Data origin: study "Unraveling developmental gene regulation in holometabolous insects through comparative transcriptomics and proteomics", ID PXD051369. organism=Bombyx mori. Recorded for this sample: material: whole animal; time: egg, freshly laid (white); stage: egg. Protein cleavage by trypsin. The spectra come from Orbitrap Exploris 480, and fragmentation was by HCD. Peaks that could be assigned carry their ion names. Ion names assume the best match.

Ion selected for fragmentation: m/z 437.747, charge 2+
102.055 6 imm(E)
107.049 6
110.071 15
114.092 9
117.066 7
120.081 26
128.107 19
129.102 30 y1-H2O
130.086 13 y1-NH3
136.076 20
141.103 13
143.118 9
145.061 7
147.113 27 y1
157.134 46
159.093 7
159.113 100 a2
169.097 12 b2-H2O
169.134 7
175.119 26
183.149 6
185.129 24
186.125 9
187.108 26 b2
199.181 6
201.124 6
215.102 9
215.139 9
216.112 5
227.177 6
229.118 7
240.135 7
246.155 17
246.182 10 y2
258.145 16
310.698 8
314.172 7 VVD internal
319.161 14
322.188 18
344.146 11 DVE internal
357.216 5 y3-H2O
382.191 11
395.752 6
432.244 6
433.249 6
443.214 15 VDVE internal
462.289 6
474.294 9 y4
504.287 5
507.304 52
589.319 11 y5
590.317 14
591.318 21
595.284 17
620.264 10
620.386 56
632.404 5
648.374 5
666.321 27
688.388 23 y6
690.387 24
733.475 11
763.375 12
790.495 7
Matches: {"SVVDVEVK": 0.98}
PTMs: none | Molecular formula: C38H67N9O14 | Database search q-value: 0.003 | Stretches of unproven order: S1-V2, V5-E6